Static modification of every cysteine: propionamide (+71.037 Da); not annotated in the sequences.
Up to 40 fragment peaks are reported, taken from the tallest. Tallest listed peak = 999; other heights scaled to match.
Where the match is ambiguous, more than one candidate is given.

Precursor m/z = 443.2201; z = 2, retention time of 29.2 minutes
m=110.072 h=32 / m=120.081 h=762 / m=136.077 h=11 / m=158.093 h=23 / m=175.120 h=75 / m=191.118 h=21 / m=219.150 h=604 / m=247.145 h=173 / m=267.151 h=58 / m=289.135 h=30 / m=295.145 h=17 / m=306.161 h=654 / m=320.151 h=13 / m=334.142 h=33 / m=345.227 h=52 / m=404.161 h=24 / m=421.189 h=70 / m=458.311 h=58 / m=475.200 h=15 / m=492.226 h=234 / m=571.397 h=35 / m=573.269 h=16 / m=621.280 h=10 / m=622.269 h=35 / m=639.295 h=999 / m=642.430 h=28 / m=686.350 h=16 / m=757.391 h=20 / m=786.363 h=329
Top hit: VFFADMR, probability 99%
Elemental formula: C41H60N10O10S | Error: +4.7 ppm | Explained intensity: 94% | Bonds covered: 6 of 6 | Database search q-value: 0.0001 | Order taken from the database: none
Peaks accounted for: 120.081 = imm(F); 158.093 = y1-17; 175.120 = y1; 219.150 = a2; 247.145 = b2; 267.151 = int FF-28; 289.135 = y2-17; 295.145 = int FF; 306.161 = y2; 320.151 = y5^2+; 334.142 = int FAD; 404.161 = y3-17; 421.189 = y3; 475.200 = y4-17; 492.226 = y4; 621.280 = y5-18; 622.269 = y5-17; 639.295 = y5; 786.363 = y6
Probable co-eluting peptide: NKGTDGLALIGIR, charge 3, m/z 443.26; its peaks: 345.227 = y3; 458.311 = y4; 571.397 = y5; 573.269 = b6; 642.430 = y6; 686.350 = b7; 757.391 = b8

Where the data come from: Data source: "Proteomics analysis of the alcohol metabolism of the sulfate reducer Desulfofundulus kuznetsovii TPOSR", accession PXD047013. The sample originates from Desulfofundulus sp. TPOSR. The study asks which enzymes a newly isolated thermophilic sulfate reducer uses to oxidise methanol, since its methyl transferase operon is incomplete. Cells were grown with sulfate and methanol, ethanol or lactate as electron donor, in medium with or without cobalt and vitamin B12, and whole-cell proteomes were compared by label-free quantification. The protease here was trypsin. For these measurements the instrument was Orbitrap Exploris 480 and fragmentation was done by HCD.